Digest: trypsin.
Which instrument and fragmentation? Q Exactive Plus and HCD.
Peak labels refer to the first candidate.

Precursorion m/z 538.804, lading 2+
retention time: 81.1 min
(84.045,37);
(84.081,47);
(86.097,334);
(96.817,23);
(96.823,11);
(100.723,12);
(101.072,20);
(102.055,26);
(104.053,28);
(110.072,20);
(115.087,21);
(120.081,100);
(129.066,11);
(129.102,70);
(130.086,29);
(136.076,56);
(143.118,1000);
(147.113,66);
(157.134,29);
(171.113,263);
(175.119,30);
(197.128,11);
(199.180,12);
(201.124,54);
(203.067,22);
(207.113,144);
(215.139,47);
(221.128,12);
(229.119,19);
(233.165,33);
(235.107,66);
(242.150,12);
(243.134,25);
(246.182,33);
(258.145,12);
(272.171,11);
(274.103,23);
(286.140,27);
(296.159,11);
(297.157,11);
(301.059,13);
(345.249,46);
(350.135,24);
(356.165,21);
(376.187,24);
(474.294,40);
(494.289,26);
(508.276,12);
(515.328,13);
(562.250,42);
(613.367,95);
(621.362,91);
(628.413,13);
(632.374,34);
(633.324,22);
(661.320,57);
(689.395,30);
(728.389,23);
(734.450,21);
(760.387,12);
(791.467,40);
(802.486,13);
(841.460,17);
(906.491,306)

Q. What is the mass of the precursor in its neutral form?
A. Multiplying (m/z − 1.00728) by 2 gives a neutral mass of 1075.593 Da.

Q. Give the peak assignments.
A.
147.113: y1 +K
246.182: y2 +V
345.249: y3 +V
474.294: y4 +E
621.362: y5 +F
734.450: y6 +L
791.467: y7 +G
906.491: y8 +N[Deamidated]
171.113: b2 +AV
286.140: b3 +N[Deamidated]
129.102: y1-H2O
130.086: y1-NH3
143.118: a2
258.145: a3
201.124: internal EV-CO
229.119: internal EV
376.187: internal FEV
84.045: imm E-H2O
84.081: imm K-NH3
86.097: imm L/I
102.055: imm E
120.081: imm F

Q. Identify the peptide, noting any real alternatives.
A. AVN[Deamidated]GLFEVVK, 99%

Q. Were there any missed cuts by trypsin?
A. Zero.

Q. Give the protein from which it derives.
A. Oligopeptidase A (prlC, P27298), residues 362 to 371.

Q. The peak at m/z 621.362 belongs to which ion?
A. m/z 621.362 represents y5, namely the last 5 residues (FEVVK), charge 1+.